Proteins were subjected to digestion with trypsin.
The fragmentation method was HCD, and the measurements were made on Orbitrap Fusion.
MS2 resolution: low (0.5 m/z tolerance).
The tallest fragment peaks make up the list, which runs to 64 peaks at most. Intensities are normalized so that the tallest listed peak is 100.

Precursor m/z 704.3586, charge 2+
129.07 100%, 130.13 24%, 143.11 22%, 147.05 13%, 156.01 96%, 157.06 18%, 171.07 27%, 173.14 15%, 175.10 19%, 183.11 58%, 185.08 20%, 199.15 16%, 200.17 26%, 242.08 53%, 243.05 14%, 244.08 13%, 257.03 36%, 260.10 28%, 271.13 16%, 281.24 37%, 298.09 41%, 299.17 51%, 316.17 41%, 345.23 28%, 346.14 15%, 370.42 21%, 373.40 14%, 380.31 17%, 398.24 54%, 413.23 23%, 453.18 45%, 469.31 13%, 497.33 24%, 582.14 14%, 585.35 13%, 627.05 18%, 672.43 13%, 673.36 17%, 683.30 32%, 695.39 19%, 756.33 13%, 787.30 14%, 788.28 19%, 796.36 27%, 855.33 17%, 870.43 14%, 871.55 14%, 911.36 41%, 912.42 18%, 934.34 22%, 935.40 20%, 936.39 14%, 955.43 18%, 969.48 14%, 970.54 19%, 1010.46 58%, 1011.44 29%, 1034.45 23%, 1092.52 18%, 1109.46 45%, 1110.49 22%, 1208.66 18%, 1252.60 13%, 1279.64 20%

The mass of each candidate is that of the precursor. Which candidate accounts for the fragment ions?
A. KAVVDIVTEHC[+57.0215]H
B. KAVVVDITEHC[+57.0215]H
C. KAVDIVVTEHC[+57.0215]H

B; KAVVVDITEHC[+57.0215]H. b and y ions matched in the spectrum: 16 for A, 19 for B and 15 for C.

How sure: 99%
Annotated peaks: y1 (156.01) | y8 (1010.46) | b2-NH3 (183.11) | b4 (398.24) | b3 (299.17) | y3 (453.18) | y9 (1109.46) | y7 (911.36) | y2 (316.17) | y2-H2O (298.09) | b3-H2O (281.24) | y5 (683.30) | y8 M+1 (1011.44) | y6 (796.36) | b2 (200.17) | b5 (497.33) | y9 M+1 (1110.49) | y11 (1279.64) | precursor-H2O++ (695.39) | b9 (955.43) | y7 M+1 (912.42) | y10 (1208.66) | b10 (1092.52) | b4-H2O (380.31) | a3 (271.13) | y4 (582.14) | a5 (469.31) | b11 (1252.60)